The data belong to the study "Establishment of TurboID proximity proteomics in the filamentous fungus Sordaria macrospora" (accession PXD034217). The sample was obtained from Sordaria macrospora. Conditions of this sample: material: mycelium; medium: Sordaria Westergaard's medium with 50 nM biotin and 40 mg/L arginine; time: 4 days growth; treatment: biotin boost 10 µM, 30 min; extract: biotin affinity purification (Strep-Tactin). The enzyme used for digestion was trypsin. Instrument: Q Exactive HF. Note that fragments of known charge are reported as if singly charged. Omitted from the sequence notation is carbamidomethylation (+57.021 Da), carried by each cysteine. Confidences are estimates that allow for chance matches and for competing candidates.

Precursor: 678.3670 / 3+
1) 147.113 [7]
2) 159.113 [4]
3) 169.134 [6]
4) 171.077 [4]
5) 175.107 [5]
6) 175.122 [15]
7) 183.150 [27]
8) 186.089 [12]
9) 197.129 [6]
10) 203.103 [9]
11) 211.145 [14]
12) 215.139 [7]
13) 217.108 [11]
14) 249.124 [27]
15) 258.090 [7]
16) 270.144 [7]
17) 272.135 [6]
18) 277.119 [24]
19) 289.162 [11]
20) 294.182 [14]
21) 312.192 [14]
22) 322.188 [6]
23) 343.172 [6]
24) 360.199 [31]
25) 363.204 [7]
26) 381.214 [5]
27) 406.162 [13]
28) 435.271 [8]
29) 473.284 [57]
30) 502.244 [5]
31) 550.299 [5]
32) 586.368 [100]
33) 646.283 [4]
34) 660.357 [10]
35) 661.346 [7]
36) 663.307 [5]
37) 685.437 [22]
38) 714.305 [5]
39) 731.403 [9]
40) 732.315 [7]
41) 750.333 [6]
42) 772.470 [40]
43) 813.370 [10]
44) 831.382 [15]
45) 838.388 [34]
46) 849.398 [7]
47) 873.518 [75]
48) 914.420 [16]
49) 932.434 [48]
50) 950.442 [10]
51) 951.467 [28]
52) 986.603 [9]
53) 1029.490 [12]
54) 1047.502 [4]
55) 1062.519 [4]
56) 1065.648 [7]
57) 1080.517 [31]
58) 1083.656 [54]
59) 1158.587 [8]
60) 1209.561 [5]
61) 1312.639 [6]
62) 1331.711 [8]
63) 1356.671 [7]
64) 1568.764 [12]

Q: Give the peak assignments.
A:
175.122 y1
289.162 y2
360.199 y3
473.284 y4
586.368 y5
685.437 y6
772.470 y7
873.518 y8
986.603 y9
1083.656 y10
203.103 b2
750.333 b8
849.398 b9
950.442 b10
1047.502 b11
272.135 y2-NH3
343.172 y3-NH3
1065.648 y10-H2O
732.315 b8-H2O
831.382 b9-H2O
932.434 b10-H2O
1029.490 b11-H2O
175.107 a2
183.150 int. PI-CO
186.089 int. AN
197.129 int. IT-H2O
211.145 int. PI
215.139 int. IT
294.182 int. TPI-H2O
312.192 int. TPI

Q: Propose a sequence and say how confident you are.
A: TTGSTNTSVTPITSVLIANR
Confidence: 99%

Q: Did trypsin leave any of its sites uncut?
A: The peptide contains none.

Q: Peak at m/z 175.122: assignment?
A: What appears at m/z 175.122 is y1, namely the last residue (R), charge 1+.

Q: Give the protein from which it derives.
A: Uncharacterized protein (SMACR_01282, A0A8S8ZXI4), residues 42 to 61.

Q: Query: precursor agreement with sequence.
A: Since the calculated m/z is 678.3673, the error works out to -0.4 ppm.